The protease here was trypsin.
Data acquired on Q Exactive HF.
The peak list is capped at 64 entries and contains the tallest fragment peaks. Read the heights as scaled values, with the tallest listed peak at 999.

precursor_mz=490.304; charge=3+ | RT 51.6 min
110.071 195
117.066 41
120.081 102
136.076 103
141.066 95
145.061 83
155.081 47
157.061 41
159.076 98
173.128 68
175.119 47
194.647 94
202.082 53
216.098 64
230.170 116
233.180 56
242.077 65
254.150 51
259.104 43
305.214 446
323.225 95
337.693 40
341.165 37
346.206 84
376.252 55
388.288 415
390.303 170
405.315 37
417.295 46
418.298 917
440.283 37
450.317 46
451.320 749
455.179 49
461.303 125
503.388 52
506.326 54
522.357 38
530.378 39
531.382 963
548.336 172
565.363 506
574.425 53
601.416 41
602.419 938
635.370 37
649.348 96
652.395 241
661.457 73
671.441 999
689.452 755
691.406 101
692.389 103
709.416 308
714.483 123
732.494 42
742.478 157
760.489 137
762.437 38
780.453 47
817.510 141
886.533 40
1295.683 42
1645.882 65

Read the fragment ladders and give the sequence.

The precursor's neutral mass is 1467.890 Da, given m/z 490.304 and charge 3+.

y series from the C-terminal end, starting value H2O + H+ (19.018):
y1 451.320: +432.302 = K(+304.21)
y2 565.363: +114.043 = N
y3 652.395: +87.032 = S
y4 709.416: +57.021 = G
y5 780.453: +71.037 = A
Remaining mass between the last y ion and MH+: 688.44 = residues left unassigned

We read the b series from the N-terminus, starting from a proton (1.007):
b1 418.298: +417.291 = L/I with the terminal +304.21
b2 531.382: +113.084 = L/I
b3 602.419: +71.037 = A
b4 689.452: +87.033 = S
b5 760.489: +71.037 = A
b6 817.510: +57.021 = G
Gap between the last b ion and the whole peptide (MH+, less water): 633.38 = residues left unassigned

Matched to (+304.21)-LLASAGSNK(+304.21), 1467.891 Da calc. Caveat: nothing in these steps tells L from I.

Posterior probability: 0.99
Annotated peaks: int GS-CO = 117.066, int AS-H2O = 141.066, int GS = 145.061, int AS = 159.076, int SN = 202.082, int SAG = 216.098, int GSN = 259.104, tag ion = 305.214, y4-H2O++ = 346.206, a1 = 390.303, b1 = 418.298, y1 = 451.320, a2 = 503.388, b2 = 531.382, y2-NH3 = 548.336, y2 = 565.363, a3 = 574.425, b3 = 602.419, y3-NH3 = 635.370, y3 = 652.395, a4 = 661.457, b4-H2O = 671.441, b4 = 689.452, y4-H2O = 691.406, y4-NH3 = 692.389, y4 = 709.416, a5 = 732.494, b5-H2O = 742.478, b5 = 760.489, y5-H2O = 762.437, y5 = 780.453, b6 = 817.510, b7-H2O = 886.533